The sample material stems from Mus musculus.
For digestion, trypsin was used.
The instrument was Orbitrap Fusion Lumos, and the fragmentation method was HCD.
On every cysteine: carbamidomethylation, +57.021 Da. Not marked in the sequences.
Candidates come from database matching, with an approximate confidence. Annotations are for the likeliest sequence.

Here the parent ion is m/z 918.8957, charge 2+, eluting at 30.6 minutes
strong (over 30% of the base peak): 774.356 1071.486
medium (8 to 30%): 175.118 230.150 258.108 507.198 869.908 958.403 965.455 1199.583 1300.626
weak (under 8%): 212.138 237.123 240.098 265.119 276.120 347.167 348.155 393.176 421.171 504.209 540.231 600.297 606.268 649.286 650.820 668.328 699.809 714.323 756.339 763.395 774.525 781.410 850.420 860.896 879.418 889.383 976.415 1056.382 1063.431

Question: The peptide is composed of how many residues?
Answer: 16 amino acid residues.

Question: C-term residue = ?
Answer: R, that is, arginine.

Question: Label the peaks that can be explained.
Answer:
175.118,y1 +R
347.167,y3 +GD
507.198,y4 +C
606.268,y5 +V
774.356,y7 +PA
889.383,y8 +D
1056.382,y9 +S(ph)
649.286,y11^2 +KL
699.809,y12^2 +T
276.120,b3 +SST
540.231,b5 +YT
668.328,b6 +K
781.410,b7 +L
1063.431,b9 +S(ph)D
756.339,y7-18
958.403,y9-98
1071.486,y10-98
1199.583,y11-98
600.297,y11-98^2
1300.626,y12-98
650.820,y12-98^2
258.108,b3-18
421.171,b4-18
763.395,b7-18
965.455,b9-98
869.908,parent-98^2
212.138,int(TK-18)
230.150,int(TK)
237.123,int(TY-28)
265.119,int(TY)

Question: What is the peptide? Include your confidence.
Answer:
#1 SSTYTKLS(ph)DPAVCGDR [99%]

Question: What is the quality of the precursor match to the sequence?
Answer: Using the theoretical m/z of 918.8953, one obtains an error of +0.4 ppm.

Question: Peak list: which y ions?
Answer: y1, y3, y4, y5, y7, y8, y9, y11 and y12.

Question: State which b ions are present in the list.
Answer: b3, b5, b6, b7 and b9.

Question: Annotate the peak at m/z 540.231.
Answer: The ion b5 accounts for m/z 540.231: the first 5 residues (SSTYT), charge 1+.